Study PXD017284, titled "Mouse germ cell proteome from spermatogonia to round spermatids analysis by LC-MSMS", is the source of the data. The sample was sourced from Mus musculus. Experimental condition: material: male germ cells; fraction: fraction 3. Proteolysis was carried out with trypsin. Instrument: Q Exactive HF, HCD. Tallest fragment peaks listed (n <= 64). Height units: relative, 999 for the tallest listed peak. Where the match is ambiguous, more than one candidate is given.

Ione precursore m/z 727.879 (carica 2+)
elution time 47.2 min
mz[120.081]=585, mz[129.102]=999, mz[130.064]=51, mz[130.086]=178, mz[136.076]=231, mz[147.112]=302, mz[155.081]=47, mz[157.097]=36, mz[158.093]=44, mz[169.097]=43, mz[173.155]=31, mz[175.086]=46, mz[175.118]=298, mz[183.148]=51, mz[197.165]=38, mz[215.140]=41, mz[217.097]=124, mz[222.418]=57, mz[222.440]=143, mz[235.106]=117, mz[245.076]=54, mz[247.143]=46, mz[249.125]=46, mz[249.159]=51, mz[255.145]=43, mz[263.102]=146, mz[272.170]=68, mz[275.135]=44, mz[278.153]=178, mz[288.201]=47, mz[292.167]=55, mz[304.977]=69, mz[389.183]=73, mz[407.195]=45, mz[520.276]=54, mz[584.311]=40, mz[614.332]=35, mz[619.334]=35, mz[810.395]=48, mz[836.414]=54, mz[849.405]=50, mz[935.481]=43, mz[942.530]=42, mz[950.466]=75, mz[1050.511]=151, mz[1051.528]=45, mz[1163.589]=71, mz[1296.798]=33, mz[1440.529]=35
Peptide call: KYITNTDVLEMK
ID confidence: near certain
PTMs: none
Formula: C64H107N15O21S
Monoisotopic mass: 1453.7487 Da
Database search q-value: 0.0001
Protein's organism: Mus musculus
Order taken from the database: K1-Y2, T4-D7
Ions assigned:
y1-H2O+ 129.10
y1-NH3+ 130.09
immonium Y 136.08
y1+ 147.11
b2-NH3+ 275.14
y2+ 278.15
b2+ 292.17
y3-H2O+ 389.18
y3+ 407.20
y4+ 520.28
b7+ 836.41
b8+ 935.48
y9+ 1050.51
y10+ 1163.59